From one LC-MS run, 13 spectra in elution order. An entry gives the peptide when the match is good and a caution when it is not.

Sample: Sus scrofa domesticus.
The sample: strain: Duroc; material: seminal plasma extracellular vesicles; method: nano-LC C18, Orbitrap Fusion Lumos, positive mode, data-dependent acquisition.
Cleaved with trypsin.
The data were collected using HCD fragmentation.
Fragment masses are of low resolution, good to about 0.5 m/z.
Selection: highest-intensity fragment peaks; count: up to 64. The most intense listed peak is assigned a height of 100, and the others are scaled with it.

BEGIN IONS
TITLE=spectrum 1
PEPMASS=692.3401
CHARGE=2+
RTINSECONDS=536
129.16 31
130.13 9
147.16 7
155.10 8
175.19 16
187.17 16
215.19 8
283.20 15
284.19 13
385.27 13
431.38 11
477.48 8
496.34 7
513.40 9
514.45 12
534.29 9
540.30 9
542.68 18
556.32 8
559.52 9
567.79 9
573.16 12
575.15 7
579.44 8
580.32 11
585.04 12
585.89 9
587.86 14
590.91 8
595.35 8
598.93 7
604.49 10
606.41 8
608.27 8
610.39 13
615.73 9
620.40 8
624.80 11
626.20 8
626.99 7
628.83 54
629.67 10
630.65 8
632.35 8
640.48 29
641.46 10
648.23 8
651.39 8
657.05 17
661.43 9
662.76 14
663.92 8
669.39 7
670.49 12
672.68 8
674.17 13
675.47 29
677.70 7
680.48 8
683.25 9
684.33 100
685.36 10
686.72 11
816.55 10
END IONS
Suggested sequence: TLSEHHVC[+57.0215]TTAK
Probability: 50%
Marked peaks: y1 +K 147.16, y5 580.32, y7 +HV 816.55, y8^2 +H 477.48, b2 +TL 215.19, b4 +SE 431.38, y1-H2O 129.16, a2 187.17, a5 540.30, prec-H2O^2 683.25

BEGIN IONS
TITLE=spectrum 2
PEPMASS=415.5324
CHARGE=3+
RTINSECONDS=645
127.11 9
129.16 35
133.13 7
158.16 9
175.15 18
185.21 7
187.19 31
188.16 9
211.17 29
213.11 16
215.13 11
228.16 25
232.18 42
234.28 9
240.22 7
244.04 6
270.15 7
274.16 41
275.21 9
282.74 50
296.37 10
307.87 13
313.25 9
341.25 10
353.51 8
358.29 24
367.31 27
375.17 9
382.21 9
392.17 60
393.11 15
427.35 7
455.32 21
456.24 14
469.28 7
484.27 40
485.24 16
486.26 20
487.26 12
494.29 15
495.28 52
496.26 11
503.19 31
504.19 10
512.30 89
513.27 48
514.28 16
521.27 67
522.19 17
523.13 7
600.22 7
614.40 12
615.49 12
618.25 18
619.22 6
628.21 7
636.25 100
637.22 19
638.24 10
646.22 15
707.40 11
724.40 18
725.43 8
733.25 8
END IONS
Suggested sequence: ARINGPDEC[+57.0215]GR
Probability: 99%
Modified residues: carbamidomethylation on C9 | Chemical formula: C48H81N19O18S | Intensity explained: 48%
Marked peaks: y1 +R 175.15, y2 +G 232.18, y3 +C[+57.0215] 392.17, y4 +E 521.27, y5 +D 636.25, y6 +P 733.25, y6^2 367.31, b2 +AR 228.16, b3 +I 341.25, b4 +N 455.32, b5 +G 512.30, b7 +PD 724.40, y1-NH3 158.16, y2-NH3 215.13, y3-NH3 375.17, b2-NH3 211.17, b5-H2O 494.29, b6-H2O^2 296.37, a3 313.25, y3 iso1 393.11, y4 iso1 522.19, y5 iso1 637.22, b7 iso1 725.43

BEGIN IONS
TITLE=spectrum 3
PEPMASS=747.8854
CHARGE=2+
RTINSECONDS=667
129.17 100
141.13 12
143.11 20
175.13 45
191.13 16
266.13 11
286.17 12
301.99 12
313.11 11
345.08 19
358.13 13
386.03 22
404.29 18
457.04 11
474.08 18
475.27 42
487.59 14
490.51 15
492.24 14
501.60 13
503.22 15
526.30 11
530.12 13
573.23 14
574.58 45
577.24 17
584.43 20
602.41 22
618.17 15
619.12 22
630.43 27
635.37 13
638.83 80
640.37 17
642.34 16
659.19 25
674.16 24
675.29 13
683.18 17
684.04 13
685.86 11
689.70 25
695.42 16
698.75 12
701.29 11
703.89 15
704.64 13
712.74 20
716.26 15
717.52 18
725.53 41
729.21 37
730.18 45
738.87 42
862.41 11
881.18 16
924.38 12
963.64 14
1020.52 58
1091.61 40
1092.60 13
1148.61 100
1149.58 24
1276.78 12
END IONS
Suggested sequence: SMKGAGTDEKTLTR
Probability: 99%
Modified residues: none | Chemical formula: C60H107N19O23S | Intensity explained: 37%
Marked peaks: y1 +R 175.13, y7 862.41, y8 +T 963.64, y9 +G 1020.52, y10 +A 1091.61, y11 +G 1148.61, y11^2 574.58, y12 +K 1276.78, y12^2 638.83, b4 404.29, b5 +A 475.27, a2 191.13, prec-H2O^2 738.87, y10 iso1 1092.60, y11 iso1 1149.58

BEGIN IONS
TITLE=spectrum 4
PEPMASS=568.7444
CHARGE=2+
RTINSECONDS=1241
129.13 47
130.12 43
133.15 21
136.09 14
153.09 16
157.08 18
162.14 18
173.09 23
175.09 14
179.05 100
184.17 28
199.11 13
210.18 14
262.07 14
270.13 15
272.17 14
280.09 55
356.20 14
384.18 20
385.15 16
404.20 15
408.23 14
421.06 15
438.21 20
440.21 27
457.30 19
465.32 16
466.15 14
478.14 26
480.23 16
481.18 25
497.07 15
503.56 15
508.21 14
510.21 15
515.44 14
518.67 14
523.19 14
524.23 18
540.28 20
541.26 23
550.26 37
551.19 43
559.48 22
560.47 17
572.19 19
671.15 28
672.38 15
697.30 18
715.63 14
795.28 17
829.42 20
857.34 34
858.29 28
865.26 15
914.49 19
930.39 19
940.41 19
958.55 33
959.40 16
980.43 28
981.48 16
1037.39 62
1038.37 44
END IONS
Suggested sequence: no confident match

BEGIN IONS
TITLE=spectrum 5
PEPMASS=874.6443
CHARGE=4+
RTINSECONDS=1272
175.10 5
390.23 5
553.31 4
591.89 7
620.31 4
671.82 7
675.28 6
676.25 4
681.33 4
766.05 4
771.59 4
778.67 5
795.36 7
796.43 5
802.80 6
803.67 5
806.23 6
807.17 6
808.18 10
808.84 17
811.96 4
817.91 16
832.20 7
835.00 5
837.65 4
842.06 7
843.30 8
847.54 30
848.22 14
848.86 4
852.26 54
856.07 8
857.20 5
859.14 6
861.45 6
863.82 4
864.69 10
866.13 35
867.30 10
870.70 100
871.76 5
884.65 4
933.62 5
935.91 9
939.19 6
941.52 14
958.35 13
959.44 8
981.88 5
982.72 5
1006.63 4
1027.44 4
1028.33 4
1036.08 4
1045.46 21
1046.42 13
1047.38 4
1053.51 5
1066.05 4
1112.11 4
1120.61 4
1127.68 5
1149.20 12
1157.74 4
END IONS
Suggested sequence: GWRC[+57.0215]DNC[+57.0215]RRPGAELGPEGSTGHSYNQYSQR
Probability: 99%
Modified residues: carbamidomethylation on C4 and carbamidomethylation on C7 | Chemical formula: C143H215N51O49S2 | Intensity explained: 23%
Marked peaks: y1 +R 175.10, y3 +SQ 390.23, y5 +QY 681.33, y6 +N 795.36, y7 +Y 958.35, y8 +S 1045.46, y15^2 856.07, b5 675.28, b13^2 808.84, b14^2 +L 864.69, b17^2 +GPE 1006.63, b21^2 1157.74, b22^3 +H 817.91, b5 iso1 676.25, y7 iso1 959.44, y8 iso1 1046.42

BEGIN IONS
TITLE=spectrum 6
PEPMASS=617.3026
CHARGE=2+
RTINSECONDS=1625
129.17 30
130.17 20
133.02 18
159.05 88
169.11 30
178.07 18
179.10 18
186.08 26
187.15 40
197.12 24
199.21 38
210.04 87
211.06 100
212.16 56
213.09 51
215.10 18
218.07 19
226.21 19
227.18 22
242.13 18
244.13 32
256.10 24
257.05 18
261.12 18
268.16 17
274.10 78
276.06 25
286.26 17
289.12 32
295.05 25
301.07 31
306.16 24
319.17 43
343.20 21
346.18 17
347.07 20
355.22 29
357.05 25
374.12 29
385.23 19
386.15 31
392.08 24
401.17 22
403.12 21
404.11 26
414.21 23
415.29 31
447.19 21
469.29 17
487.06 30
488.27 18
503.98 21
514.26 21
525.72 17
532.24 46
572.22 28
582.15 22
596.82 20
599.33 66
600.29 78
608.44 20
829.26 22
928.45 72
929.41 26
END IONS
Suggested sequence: unassigned

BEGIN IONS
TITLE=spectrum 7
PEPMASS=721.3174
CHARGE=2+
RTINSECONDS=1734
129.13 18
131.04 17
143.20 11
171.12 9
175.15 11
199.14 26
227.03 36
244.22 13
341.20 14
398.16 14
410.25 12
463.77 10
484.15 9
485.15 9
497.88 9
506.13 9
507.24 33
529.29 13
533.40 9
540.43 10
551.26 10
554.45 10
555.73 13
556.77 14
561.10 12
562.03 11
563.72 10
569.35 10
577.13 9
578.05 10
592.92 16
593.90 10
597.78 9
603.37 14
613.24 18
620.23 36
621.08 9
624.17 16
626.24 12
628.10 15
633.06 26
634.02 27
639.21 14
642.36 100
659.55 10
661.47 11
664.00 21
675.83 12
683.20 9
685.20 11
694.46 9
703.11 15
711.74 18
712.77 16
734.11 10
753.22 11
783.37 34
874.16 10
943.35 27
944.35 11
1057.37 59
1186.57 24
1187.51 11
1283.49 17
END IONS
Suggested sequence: SAPENC[+57.0215]YISMNR
Probability: 98%
Modified residues: carbamidomethylation on C6 | Chemical formula: C58H92N18O21S2 | Intensity explained: 38%
Marked peaks: y1 +R 175.15, y4 +SMN 507.24, y5 +I 620.23, y6 +Y 783.37, y7 +C[+57.0215] 943.35, y8 +N 1057.37, y8^2 529.29, y9 +E 1186.57, y10 +P 1283.49, y10^2 642.36, a2 131.04, y5 iso1 621.08, y7 iso1 944.35, y9 iso1 1187.51

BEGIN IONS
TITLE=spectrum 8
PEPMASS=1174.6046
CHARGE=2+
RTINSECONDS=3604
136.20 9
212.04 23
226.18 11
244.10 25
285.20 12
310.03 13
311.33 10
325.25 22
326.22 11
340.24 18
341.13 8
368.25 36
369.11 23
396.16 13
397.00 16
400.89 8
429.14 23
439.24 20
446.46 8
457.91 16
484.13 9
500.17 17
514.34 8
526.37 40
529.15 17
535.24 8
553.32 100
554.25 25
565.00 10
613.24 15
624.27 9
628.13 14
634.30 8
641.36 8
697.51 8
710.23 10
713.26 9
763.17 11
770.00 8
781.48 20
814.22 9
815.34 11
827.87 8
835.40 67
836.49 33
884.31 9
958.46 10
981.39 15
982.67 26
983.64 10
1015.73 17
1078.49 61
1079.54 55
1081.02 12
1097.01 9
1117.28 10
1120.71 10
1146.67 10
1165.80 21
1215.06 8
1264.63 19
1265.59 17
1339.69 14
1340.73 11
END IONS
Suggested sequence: ATAGGVPNIGFVGEPPPYAPPDPK
Probability: 90%
Modified residues: none | Chemical formula: C109H162N26O32 | Intensity explained: 40%
Marked peaks: y5 553.32, y6 +A 624.27, y8 +PY 884.31, y9 +P 981.39, y10 +P 1078.49, y12 +GE 1264.63, b7 554.25, b9 +NI 781.48, y5-H2O 535.24, b5-H2O 340.24, a6 429.14, a7 526.37, a15 1339.69, b3-H2O or y2-H2O 226.18, y2 or b3 244.10, b6-H2O or y4-NH3 439.24, prec-H2O^2 1165.80, imm. Y 136.20, y12 iso1 1265.59

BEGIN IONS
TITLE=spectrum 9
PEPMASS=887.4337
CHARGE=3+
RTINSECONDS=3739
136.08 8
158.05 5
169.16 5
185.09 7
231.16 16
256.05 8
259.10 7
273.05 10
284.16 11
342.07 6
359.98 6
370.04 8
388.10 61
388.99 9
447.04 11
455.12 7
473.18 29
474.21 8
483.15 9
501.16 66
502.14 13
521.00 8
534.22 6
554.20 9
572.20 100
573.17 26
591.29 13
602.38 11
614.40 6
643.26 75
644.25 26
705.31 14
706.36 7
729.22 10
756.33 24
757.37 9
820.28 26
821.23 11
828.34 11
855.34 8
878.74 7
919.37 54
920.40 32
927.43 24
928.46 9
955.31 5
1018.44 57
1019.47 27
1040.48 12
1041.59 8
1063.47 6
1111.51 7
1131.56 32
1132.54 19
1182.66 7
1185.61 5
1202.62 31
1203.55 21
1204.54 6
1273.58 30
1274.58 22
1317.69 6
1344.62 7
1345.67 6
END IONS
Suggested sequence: GRGQSSAPADIYLPALGPGSC[+57.0215]SGALEE
Probability: 90%
Modified residues: carbamidomethylation on C21 | Chemical formula: C112H178N32O41S | Intensity explained: 17%
Marked peaks: y14 1344.62, b10 927.43, b11 +I 1040.48, b11^2 521.00, b12^2 +Y 602.38, b17^2 828.34, y2-H2O 259.10, y5-NH3 501.16, b12-H2O 1185.61, imm. Y 136.08, y5-NH3 iso1 502.14, b10 iso1 928.46, b11 iso1 1041.59, y14 iso1 1345.67

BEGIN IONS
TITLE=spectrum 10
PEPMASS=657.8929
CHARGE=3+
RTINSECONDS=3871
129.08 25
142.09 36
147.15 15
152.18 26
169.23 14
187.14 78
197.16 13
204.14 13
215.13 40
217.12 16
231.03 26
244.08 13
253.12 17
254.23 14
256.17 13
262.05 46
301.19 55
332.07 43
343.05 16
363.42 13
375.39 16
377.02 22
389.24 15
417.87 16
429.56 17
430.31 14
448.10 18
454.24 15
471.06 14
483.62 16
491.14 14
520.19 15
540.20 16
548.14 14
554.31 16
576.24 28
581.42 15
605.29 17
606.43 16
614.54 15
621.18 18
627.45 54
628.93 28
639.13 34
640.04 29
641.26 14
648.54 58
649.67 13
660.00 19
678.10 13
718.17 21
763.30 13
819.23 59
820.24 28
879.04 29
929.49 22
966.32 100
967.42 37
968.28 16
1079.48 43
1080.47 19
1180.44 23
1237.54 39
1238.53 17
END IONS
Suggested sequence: no peptide assigned

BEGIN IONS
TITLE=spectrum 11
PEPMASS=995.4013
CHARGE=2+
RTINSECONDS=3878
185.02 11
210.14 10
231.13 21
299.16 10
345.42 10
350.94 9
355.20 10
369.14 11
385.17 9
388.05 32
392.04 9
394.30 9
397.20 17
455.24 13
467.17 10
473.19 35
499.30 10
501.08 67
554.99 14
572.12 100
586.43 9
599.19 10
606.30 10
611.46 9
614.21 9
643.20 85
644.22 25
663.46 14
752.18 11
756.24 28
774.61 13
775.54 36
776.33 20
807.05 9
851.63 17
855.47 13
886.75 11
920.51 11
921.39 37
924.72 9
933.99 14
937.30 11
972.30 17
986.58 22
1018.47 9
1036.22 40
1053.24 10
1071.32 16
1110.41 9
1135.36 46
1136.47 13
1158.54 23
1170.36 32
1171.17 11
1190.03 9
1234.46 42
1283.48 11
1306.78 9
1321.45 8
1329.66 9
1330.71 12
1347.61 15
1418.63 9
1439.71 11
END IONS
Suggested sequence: no confident match

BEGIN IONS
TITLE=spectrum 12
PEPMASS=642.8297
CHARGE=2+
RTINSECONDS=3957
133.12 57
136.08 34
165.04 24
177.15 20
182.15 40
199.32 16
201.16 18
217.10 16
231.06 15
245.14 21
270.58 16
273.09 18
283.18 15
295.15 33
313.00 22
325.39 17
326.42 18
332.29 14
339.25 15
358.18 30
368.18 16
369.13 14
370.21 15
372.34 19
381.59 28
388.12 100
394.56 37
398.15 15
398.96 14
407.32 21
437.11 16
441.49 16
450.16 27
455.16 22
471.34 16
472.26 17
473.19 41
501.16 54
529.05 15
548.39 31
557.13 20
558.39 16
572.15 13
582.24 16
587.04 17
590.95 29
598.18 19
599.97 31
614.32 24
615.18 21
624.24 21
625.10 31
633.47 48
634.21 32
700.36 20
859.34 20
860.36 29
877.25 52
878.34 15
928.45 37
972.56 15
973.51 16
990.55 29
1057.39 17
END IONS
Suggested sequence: none found

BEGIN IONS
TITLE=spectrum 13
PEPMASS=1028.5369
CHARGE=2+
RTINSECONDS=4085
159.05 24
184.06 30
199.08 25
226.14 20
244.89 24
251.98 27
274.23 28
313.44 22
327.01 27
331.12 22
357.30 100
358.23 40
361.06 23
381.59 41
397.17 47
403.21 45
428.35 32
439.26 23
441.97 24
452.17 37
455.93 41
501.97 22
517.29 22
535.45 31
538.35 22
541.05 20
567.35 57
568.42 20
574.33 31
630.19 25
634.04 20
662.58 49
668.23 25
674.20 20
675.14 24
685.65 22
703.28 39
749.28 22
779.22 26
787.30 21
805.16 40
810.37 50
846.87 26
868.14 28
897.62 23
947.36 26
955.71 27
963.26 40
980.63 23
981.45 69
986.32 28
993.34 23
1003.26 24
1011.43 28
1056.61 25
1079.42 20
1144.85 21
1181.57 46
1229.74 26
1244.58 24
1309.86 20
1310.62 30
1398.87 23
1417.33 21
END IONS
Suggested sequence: GTDEC[+57.0215]AIESIAVAATPIPKL
Probability: 95%
Modified residues: carbamidomethylation on C5 | Chemical formula: C89H150N22O31S | Intensity explained: 23%
Marked peaks: y3 +PKL 357.30, y5 +PI 567.35, y6 +T 668.23, y8 +AA 810.37, y10 +AV 980.63, y13 +ESI 1309.86, b2 +GT 159.05, b3 +D 274.23, b4 +E 403.21, b6 +C[+57.0215]A 634.04, b9 +IES 963.26, y5 iso1 568.42